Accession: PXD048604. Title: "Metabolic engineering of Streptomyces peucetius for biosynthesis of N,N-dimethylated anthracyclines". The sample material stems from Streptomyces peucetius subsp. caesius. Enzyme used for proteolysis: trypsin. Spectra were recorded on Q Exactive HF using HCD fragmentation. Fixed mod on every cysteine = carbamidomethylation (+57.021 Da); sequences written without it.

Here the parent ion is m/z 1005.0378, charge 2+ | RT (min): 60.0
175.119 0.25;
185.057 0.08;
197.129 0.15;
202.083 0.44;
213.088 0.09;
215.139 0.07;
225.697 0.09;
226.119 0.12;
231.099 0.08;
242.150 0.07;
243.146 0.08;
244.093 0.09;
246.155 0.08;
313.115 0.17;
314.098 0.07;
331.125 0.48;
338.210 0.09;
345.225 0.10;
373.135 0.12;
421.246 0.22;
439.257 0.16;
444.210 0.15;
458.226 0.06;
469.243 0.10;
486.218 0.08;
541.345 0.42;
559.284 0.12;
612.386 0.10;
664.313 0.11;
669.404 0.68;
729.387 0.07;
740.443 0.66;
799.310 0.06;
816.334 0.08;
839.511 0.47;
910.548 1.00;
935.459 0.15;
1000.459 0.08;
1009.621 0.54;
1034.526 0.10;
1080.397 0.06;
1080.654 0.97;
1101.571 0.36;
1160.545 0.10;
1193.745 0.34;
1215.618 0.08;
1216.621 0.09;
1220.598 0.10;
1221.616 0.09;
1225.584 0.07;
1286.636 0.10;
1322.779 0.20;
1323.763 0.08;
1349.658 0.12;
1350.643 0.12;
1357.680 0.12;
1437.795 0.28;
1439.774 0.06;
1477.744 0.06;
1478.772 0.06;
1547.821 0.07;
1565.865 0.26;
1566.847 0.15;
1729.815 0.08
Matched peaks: 175.119 y1 +R, 246.155 y2 +A, 345.225 y3 +V, 541.345 y5 +PV, 612.386 y6 +A, 669.404 y7 +G, 740.443 y8 +A, 839.511 y9 +V, 910.548 y10 +A, 1009.621 y11 +V, 1080.654 y12 +A, 1193.745 y13 +I, 1322.779 y14 +E, 1437.795 y15 +D, 1565.865 y16 +Q, 202.083 b2 +NS, 331.125 b3 +E, 444.210 b4 +I, 816.334 b7 +QDE, 1000.459 b9 +IA, 185.057 b2-17, 313.115 b3-18, 314.098 b3-17, 799.310 b7-17, 197.129 int PV, 226.119 int GAP, 242.150 int IQ, 244.093 int QD, 373.135 int QDE, 458.226 int SEIQ, 486.218 int EIQD
What it could be:
- NSEIQDEIAVAVAGAPVVAR [secure, 99%]
Modified residues: none; Calculated mass: 2008.0589 Da; Share of listed intensity explained: 71%; Bond coverage: 17 of 19; Order taken from the database: N1-S2, P16-V17